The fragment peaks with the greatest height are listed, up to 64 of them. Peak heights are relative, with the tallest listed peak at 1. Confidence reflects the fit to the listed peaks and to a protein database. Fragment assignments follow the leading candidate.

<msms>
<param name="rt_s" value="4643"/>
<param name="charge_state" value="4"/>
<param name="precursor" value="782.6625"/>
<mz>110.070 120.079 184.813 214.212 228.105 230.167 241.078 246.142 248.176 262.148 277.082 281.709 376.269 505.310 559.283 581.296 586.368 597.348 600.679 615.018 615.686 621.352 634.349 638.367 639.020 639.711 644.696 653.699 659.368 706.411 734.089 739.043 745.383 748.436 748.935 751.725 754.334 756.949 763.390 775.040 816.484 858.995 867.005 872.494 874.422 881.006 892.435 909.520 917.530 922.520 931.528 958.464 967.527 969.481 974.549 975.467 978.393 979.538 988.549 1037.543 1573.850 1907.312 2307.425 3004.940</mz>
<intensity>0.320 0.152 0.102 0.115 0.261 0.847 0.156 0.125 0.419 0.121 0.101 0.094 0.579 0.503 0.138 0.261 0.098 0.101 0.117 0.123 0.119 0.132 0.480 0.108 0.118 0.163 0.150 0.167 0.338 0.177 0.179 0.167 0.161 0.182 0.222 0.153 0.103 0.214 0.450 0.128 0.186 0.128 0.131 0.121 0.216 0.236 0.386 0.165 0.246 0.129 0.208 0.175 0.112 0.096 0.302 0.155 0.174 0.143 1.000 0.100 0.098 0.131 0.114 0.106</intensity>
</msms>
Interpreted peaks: 120.079: imm F | 230.167: intact tag | 376.269: y1 | 505.310: y2 | 621.352: b12^3 | 634.349: y3 | 659.368: b13^3 | 745.383: y4-18 | 748.436: b9-17^2 | 748.935: b9-17^2 iso1 | 756.949: b9^2 | 763.390: y4 | 872.494: b11-17^2 | 874.422: y5-18 | 881.006: b11^2 | 892.435: y5 | 922.520: b12-18^2 | 931.528: b12^2 | 975.467: y6-64 | 979.538: b13-18^2 | 988.549: b13^2
First choice: [+229.1629]-K[+229.1629]LLEDRVAEFTTNLM[+15.9949]EEEEK[+229.1629]
Probability: 90%
Modified residues: a TMT 6/10/11-plex tag on the N-terminus, a TMT 6/10/11-plex tag on K1, oxidation on M15 and a TMT 6/10/11-plex tag on K20
Molecular formula: C128[13C]12H230N29[15N]3O45S
Monoisotopic mass: 3126.6727 Da
Share of listed intensity explained: 51%
Bonds covered: 9 of 19
Protein: Myosin-9 (Myh9, Q8VDD5)
Position in protein: 995-1014
Species: Mus musculus

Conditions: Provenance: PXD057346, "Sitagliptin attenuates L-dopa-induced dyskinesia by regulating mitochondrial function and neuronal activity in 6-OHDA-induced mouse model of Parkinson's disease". The specimen is from Mus musculus. Recorded for this sample: run type: fraction series; material: striatum; mixed conditions: vehicle + L-dopa and sitagliptin + L-dopa; fraction: fraction 01. The peptides come from proteins digested with trypsin. The fragmentation method was HCD, and the measurements were made on Orbitrap Exploris 240.